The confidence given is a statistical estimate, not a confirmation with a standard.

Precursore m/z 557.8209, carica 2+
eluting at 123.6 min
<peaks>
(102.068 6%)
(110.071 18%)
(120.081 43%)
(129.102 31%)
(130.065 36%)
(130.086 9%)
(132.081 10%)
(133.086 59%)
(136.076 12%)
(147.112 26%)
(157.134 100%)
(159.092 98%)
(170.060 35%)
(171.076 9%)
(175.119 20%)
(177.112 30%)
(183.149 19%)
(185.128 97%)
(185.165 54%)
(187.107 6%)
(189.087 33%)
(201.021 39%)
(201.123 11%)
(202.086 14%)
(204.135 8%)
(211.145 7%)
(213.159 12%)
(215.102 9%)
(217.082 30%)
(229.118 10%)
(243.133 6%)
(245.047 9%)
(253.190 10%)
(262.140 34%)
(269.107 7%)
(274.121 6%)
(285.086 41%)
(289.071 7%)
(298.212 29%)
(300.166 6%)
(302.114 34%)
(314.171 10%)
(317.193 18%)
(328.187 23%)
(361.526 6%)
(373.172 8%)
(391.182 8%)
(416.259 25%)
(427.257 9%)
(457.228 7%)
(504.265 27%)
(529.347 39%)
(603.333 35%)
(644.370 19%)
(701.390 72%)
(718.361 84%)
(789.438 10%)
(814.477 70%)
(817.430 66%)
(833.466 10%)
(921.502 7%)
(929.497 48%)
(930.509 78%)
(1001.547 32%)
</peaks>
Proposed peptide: LALVDVLEDK (prob. 50%); LALVDVIEDK (prob. 50%)
Measured neutral mass: 1113.627 Da
Peaks accounted for (best match): y1 147.112 | y2 262.140 | y3 391.182 | y4 504.265 | y5 603.333 | y6 718.361 | y7 817.430 | y8 930.509 | y9 1001.547 | b2 185.128 | b3 298.212 | y1-H2O 129.102 | y1-NH3 130.086 | y3-H2O 373.172 | a2 157.134 | internal VDV 314.171 | internal LVD 328.187 | internal LVDV 427.257 | internal DVLE 457.228

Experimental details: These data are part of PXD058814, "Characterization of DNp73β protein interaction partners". Organism: Homo sapiens. The study characterises the protein interaction partners of the p73 isoform DNp73beta. Saos-2 osteosarcoma cells were transduced with adenoviral vectors expressing DNp73beta, and co-immunoprecipitates were analysed by LC-MS/MS against control pull-downs, in two separate measurement batches. Conditions of this sample: strain: Saos-2; material: cells; genotype: adenoviral overexpression of DNp73beta; extract: co-immunoprecipitate. Enzyme: trypsin. The instrument in this experiment was Q Exactive HF; ions were fragmented by HCD.